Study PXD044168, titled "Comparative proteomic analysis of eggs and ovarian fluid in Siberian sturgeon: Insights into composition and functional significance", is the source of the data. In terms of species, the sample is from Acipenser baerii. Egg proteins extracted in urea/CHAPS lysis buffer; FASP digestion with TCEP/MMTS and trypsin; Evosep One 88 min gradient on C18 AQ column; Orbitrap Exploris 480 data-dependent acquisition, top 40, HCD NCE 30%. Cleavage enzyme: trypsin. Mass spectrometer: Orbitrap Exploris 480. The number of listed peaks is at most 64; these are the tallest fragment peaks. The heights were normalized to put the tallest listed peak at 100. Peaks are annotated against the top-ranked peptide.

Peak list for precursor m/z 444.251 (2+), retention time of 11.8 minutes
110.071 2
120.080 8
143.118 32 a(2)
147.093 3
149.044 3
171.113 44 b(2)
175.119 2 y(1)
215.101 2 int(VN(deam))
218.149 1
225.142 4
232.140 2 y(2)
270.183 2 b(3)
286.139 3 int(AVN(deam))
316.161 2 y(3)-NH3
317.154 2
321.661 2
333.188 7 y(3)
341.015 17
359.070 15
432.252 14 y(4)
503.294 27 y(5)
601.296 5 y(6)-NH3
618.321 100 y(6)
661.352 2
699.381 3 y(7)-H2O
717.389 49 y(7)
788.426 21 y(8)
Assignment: VAVN(deam)AVTGR
Confidence in the match: 99%
Alternative assignments: none
PTMs: deamidation on N4
Formula: C37H66N12O13
Bond coverage: 8 of 8
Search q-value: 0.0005
Precursor neutral mass: 886.487 Da
Residues whose order the peaks leave open: none